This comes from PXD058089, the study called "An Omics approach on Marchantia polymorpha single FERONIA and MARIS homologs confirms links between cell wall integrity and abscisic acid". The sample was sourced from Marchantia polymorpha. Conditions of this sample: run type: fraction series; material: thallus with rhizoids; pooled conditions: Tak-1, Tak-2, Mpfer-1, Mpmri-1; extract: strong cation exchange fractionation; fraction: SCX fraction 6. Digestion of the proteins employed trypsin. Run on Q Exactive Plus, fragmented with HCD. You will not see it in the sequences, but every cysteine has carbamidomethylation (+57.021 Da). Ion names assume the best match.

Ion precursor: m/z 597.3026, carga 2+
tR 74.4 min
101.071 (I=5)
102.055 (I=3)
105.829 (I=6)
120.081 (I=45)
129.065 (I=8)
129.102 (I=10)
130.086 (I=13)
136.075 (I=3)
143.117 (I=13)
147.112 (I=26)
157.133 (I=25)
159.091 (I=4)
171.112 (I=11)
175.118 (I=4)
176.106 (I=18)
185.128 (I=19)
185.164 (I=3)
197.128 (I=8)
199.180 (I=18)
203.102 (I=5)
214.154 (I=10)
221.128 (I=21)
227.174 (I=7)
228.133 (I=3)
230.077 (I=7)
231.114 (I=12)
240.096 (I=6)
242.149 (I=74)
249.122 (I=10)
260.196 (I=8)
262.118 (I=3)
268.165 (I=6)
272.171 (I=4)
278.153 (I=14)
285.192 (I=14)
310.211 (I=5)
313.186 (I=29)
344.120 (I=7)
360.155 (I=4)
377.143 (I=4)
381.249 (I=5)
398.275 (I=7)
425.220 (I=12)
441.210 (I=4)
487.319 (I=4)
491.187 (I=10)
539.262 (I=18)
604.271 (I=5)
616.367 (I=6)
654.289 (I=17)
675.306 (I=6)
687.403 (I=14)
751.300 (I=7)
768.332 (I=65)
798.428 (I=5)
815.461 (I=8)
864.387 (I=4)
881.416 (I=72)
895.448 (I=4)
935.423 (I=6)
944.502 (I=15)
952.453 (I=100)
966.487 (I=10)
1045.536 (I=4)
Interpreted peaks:
  147.112 y1 +K
  278.153 y2 +M
  425.220 y3 +F
  539.262 y4 +N
  654.289 y5 +D
  768.332 y6 +N
  881.416 y7 +L
  441.210 y7^2
  952.453 y8 +A
  129.065 b2 +AG
  242.149 b3 +I
  313.186 b4 +A
  129.102 y1-H2O
  130.086 y1-NH3
  751.300 y6-NH3
  864.387 y7-NH3
  935.423 y8-NH3
  101.071 a2
  214.154 a3
  285.192 a4
  143.117 internal-GI-CO
  157.133 internal-IA-CO
  171.112 internal-GI
  185.128 internal-IA
  228.133 internal-LN
  230.077 internal-ND
  262.118 internal-NF
  344.120 internal-NDN
  377.143 internal-DNF
  491.187 internal-NDNF
  120.081 Imm-F
Top candidate: AGIALNDNFMK [near certain]
Modifications: none; Backbone bonds with an ion: 9 of 10; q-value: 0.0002; Source protein: Glyceraldehyde-3-phosphate dehydrogenase (AXG93_2557s1040, A0A176WTL8); Species: Marchantia polymorpha; Precursor neutral mass: 1192.591 Da; Residues whose order the peaks leave open: A1-G2